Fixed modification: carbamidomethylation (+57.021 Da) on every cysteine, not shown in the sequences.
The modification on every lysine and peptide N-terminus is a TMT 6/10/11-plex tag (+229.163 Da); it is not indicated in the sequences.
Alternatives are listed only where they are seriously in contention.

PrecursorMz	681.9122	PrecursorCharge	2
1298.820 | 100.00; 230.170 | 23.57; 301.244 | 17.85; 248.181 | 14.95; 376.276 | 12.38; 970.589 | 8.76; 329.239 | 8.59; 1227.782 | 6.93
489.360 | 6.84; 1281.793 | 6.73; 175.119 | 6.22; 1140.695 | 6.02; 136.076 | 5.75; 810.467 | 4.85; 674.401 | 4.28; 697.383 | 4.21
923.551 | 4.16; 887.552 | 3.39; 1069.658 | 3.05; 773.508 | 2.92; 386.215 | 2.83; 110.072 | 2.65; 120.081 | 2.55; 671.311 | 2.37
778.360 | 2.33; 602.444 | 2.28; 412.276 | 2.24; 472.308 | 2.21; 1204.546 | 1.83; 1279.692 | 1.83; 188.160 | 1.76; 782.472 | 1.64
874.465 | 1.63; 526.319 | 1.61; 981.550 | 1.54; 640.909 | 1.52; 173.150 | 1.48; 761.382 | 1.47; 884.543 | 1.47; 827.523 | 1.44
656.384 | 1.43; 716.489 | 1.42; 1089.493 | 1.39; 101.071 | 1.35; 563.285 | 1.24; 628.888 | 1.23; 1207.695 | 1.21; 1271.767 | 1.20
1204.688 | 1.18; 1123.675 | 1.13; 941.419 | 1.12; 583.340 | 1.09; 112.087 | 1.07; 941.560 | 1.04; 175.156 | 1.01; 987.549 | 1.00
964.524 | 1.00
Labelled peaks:
- 376.276: y1
- 489.360: y2
- 602.444: y3
- 716.489: y4
- 773.508: y5
- 887.552: y6
- 329.239: b1
- 761.382: b5
- 874.465: b6
- 987.549: b7
- 970.589: y7-CH4SO
- 412.276: b2-CH4SO
- 526.319: b3-CH4SO
- 583.340: b4-CH4SO
- 697.383: b5-CH4SO
- 810.467: b6-CH4SO
- 923.551: b7-CH4SO
- 301.244: a1
- 230.170: intact tag
Match: VM[Oxidation]NGNIIK
Probability: 99%
Theoretical neutral mass: 1361.8107 Da | Precursor error: -0.6 ppm | Intensity explained: 36% | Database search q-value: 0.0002

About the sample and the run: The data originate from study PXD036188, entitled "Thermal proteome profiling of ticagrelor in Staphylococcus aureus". The sample under study is from Staphylococcus aureus. Cells or lysate treated with ticagrelor doses, heated across a temperature range; soluble protein collected, processed by modified SP3, trypsin-digested, TMT-labelled, analysed by shotgun LC-MS/MS on a Q Exactive Orbitrap. Recorded for this sample: tmt mix: ticagrelor doses and temperatures (2D thermal proteome profiling). The peptides result from digestion with trypsin. The spectra were recorded on Q Exactive.